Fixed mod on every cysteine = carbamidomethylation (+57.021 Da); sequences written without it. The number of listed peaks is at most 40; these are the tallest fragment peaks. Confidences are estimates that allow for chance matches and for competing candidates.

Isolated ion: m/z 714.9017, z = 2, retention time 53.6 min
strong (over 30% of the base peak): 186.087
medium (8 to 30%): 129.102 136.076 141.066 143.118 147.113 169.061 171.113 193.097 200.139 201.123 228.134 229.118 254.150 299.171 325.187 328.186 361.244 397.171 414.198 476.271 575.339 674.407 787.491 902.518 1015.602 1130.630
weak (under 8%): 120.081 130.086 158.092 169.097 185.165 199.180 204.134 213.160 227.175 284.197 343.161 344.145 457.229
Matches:
* ANLDIDLVVDTLK (secure, 99%)
Modifications: none; Formula: C63H109N15O22; Precursor error: +1.2 ppm; Cleavages seen: 10 of 12; From protein: 6-phosphogluconate dehydrogenase, NAD-binding (VSAL_II0284, B6EQR0); Taxon: Aliivibrio salmonicida; Stretches of unproven order: A1-N2, T11-L12
Fragment assignments: {"y1": 147.113, "y3": 361.244, "y4": 476.271, "y5": 575.339, "y6": 674.407, "y7": 787.491, "y8": 902.518, "y9": 1015.602, "y10": 1130.630, "b2": 186.087, "b3": 299.171, "b4": 414.198, "y1-H2O": 129.102, "y1-NH3": 130.086, "b2-NH3": 169.061, "b4-NH3": 397.171, "a2": 158.092, "internal LV-CO": 185.165, "internal NL-CO": 200.139, "internal LD-CO": 201.123, "internal LV": 213.160, "internal NL": 228.134, "internal LD": 229.118, "internal DLV": 328.186, "internal NLD": 343.161, "internal DID": 344.145, "internal LDID": 457.229}

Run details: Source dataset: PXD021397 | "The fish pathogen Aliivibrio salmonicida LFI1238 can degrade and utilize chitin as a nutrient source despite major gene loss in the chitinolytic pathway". The specimen is from Aliivibrio salmonicida LFI1238. The sample: strain: LFI1238; medium: minimal medium with 1% beta-chitin as sole carbon source; time: mid-exponential phase. The proteins were cleaved with trypsin. Fragmentation: HCD; instrument: Q Exactive.